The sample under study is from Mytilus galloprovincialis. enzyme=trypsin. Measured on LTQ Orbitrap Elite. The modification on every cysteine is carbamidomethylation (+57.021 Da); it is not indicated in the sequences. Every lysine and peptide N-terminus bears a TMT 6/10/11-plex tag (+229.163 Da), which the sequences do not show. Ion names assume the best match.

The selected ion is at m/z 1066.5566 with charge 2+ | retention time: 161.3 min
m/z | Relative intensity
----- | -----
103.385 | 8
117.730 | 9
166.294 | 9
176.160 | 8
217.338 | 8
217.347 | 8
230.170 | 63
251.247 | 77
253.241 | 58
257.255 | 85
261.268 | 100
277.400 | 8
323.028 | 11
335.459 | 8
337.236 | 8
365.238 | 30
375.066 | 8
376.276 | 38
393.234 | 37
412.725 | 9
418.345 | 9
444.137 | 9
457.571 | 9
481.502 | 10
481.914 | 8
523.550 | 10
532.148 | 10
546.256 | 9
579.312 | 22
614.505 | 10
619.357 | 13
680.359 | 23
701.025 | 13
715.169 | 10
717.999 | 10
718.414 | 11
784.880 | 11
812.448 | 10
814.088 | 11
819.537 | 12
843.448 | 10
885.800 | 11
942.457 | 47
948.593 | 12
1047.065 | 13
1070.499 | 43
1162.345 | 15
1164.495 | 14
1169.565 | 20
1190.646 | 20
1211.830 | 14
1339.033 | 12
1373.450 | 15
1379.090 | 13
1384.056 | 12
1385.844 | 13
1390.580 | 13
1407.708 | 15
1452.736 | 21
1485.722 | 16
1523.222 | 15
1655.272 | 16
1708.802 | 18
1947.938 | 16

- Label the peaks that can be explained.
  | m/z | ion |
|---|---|
| 230.17 | tag ion |
| 365.24 | a1 |
| 376.28 | y1 |
| 393.23 | b1 |
| 579.31 | b2 |
| 619.36 | y3 |
| 680.36 | b3 |
| 942.46 | b5 |
| 1070.50 | b6 |
| 1169.57 | b7 |
| 1190.65 | y9 |
| 1452.74 | y11 |

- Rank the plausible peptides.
  YWTFDQVTSGVQDK
Reliability: firm, 99%

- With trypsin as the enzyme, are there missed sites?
  Missed cleavages: none.

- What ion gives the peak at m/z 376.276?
  It is y1 at m/z 376.276: the last residue (K), charge 1+.

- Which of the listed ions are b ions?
  b1, b2, b3, b5, b6 and b7.